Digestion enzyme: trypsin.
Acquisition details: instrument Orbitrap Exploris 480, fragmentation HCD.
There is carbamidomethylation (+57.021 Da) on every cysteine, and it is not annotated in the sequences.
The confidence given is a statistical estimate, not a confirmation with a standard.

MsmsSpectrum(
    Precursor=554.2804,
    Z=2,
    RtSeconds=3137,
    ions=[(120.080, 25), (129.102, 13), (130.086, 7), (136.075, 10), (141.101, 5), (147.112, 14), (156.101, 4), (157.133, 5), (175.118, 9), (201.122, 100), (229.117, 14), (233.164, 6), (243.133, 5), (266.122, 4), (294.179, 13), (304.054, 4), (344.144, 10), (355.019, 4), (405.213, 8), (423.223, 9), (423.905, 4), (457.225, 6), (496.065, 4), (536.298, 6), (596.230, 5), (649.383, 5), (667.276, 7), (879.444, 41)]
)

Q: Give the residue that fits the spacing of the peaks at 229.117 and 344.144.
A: Here the gap is 115.027, a match for aspartate (D) with its residue mass of 115.027.

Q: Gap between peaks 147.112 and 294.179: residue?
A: The match is phenylalanine (F): gap 147.067, residue mass 147.068.

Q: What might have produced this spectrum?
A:
1. DIDDLIEFK	near certain

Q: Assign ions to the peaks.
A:
m/z 120.080: immonium F
m/z 129.102: y1-H2O
m/z 130.086: y1-NH3
m/z 147.112: y1
m/z 201.122: a2
m/z 229.117: b2
m/z 243.133: internal IE
m/z 294.179: y2
m/z 344.144: b3
m/z 405.213: y3-H2O
m/z 423.223: y3
m/z 457.225: internal IDDL
m/z 536.298: y4
m/z 649.383: y5
m/z 879.444: y7